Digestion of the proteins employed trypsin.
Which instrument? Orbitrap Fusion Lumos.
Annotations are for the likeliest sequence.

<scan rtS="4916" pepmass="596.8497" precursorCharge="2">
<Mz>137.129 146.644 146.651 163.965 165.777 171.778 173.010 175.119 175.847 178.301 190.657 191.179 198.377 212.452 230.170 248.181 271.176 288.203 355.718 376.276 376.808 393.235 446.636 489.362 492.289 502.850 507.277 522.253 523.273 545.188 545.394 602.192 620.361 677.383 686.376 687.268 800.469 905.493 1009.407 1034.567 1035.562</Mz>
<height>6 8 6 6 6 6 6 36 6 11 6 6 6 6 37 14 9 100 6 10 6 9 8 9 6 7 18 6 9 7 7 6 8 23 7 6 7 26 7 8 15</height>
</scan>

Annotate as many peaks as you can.
175.119,y1 +R
288.203,y2 +L
800.469,y7
393.235,b1 +[+229.1629]-Y
507.277,b2 +N
620.361,b3 +L
677.383,b4 +G
905.493,b6 +LD
271.176,y2-NH3
230.170,tag ion

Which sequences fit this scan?
[+229.1629]-YNLGLDLR
ID confidence: 0.99
Other candidates: none found